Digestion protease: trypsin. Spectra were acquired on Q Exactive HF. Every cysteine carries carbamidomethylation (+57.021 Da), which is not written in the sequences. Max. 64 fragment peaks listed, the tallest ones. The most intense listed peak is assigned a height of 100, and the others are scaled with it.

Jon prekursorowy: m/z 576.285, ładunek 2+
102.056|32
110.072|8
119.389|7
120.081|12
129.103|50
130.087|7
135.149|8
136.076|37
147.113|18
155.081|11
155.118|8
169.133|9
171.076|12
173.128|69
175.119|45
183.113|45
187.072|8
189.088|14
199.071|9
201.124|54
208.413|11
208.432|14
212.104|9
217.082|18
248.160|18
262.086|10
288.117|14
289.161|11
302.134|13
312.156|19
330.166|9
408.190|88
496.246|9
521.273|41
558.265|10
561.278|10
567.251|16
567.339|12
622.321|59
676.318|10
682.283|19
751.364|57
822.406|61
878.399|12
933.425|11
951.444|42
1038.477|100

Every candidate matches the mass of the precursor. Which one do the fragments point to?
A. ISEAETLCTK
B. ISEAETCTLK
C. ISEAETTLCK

A, which is ISEAETLCTK. Compare the matched b and y ions: 11 for A, 9 for B and 9 for C.

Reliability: very high
Matched peaks: 102.056: imm. E, 129.103: y1-H2O+, 130.087: y1-NH3+, 147.113: y1+, 173.128: a2+, 183.113: b2-H2O+, 189.088: SE-CO internal, 199.071: SE-H2O internal, 201.124: b2+, 217.082: SE internal, 248.160: y2+, 262.086: CT internal, 288.117: SEA internal, 302.134: AET internal, 312.156: b3-H2O+, 330.166: b3+, 408.190: y3+, 521.273: y4+, 622.321: y5+, 751.364: y6+, 822.406: y7+, 933.425: y8-H2O+, 951.444: y8+, 1038.477: y9+